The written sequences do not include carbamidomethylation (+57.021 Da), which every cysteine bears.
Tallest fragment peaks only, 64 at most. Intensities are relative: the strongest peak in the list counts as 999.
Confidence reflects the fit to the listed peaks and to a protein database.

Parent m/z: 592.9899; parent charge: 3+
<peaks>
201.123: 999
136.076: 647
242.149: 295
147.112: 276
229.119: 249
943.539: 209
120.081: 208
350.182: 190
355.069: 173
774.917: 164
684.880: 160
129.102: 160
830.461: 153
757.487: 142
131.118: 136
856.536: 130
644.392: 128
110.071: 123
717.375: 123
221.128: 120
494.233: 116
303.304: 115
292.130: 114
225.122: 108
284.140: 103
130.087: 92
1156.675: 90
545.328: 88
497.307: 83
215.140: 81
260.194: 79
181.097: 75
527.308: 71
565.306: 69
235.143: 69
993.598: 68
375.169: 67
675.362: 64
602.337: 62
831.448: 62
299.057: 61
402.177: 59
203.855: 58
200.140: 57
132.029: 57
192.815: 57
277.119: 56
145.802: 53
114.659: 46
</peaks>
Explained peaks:
y1 +K	147.112
y2 +I	260.194
y5 +GDL	545.328
y6 +V	644.392
y7 +L	757.487
y8 +V	856.536
y9 +H	993.598
y9 2+	497.307
y10 +Y	1156.675
y13 2+ +YQT	774.917
y14 2+ +L	831.448
b2 +DL	229.119
y1-H2O	129.102
y1-NH3	130.087
y5-H2O	527.308
y12-NH3 2+	684.880
a2	201.123
int. YQ	292.130
int. TYH	402.177
immonium H	110.071
immonium Y	136.076
Match: DLYQTYHVLVGDLIK
Est. probability: 0.99
Mods: none | Formula: C83H129N19O24 | Cleavages seen: 10 of 14 | Order not shown by the fragments: Y3-T5, G11-L13

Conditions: Cleaved with trypsin. Ions fragmented via HCD.